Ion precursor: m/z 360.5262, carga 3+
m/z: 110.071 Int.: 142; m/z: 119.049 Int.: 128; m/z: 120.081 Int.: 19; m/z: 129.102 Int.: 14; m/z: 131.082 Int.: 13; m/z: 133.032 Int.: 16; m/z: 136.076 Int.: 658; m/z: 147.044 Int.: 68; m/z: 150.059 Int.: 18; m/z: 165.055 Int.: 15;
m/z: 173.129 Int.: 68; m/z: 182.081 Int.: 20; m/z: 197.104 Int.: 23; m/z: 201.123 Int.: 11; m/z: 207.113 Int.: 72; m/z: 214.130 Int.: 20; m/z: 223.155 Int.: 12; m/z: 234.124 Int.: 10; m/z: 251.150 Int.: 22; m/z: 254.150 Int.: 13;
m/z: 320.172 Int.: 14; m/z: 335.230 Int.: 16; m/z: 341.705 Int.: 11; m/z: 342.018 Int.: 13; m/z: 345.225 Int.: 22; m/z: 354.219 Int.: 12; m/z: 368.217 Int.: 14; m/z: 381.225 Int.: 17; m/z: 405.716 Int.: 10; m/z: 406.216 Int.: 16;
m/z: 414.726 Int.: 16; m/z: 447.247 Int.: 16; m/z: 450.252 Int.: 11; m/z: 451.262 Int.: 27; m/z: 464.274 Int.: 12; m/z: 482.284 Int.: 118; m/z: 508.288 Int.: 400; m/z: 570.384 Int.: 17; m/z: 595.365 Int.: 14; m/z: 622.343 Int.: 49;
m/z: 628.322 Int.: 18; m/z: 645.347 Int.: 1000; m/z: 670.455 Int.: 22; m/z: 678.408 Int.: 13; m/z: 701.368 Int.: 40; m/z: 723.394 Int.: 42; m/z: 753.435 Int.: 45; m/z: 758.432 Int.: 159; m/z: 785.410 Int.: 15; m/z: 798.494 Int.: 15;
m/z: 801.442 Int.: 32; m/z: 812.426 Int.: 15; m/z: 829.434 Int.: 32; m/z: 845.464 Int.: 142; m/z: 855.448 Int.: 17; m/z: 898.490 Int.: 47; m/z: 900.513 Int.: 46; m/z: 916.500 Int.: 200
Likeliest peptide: YASLHGRIY [near certain]
Modifications: none
Error: +0.7 ppm
Matched intensity: 75%
Stretches of unproven order: none
Ion assignments: 182.081 = y1, 451.262 = y3, 508.288 = y4, 645.347 = y5, 758.432 = y6, 845.464 = y7, 916.500 = y8, 785.410 = b7, 898.490 = b8, 628.322 = y5-NH3, 414.726 = y7-NH3²⁺, 207.113 = a2, 173.129 = internal SL-CO, 201.123 = internal SL, 214.130 = internal GR, 223.155 = internal LH-CO, 251.150 = internal LH, 464.274 = internal LHGR, 110.071 = immonium H, 136.076 = immonium Y

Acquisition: The material is from Homo sapiens. Sample conditions: material: primary tumor tissue (colon); clinical group: colorectal adenocarcinoma; extract: HLA class I peptides (W6/32 immunoprecipitation). The peptides were measured without protease digestion. What were the spectra measured on? Orbitrap Ascend.